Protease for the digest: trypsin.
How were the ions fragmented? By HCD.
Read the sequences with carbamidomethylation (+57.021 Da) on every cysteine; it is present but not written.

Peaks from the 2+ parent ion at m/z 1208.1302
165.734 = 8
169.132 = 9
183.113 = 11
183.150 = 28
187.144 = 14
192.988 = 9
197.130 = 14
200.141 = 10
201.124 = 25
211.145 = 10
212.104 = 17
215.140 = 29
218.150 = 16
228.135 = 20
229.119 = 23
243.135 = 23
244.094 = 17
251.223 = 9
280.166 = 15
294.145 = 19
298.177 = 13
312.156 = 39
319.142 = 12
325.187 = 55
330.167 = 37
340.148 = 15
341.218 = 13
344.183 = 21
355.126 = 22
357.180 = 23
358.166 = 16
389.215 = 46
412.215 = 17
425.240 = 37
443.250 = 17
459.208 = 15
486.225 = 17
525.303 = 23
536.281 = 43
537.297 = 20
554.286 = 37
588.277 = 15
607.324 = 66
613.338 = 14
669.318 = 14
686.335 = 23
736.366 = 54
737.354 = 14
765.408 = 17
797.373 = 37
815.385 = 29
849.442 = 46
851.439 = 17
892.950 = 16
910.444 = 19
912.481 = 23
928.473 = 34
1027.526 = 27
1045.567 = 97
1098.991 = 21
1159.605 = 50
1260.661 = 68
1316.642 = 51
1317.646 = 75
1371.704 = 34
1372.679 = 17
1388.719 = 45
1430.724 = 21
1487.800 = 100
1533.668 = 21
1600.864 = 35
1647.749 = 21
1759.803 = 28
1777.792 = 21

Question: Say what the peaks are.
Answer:
218.150,y2
389.215,y4
536.281,y5
607.324,y6
736.366,y7
849.442,y8
1045.567,y10
1159.605,y11
1260.661,y12
1388.719,y13
1487.800,y14
1600.864,y15
229.119,b2
330.167,b3
443.250,b4
815.385,b7
928.473,b8
1027.526,b9
200.141,y2-H2O
1371.704,y13-NH3
312.156,b3-H2O
425.240,b4-H2O
554.286,b5-H2O
669.318,b6-H2O
797.373,b7-H2O
910.444,b8-H2O
201.124,a2
169.132,int. PV-CO
187.144,int. TL-CO
197.130,int. PV
212.104,int. NP
215.140,int. TL
228.135,int. VQ
243.135,int. LE
244.094,int. DQ
319.142,int. FGN
341.218,int. QIV
344.183,int. TLE
357.180,int. DQI
459.208,int. TLED

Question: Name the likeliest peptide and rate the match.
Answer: EVTLEDQIVQTNPVLEAFGNAK - 0.99

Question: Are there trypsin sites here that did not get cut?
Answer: Missed cleavages: none.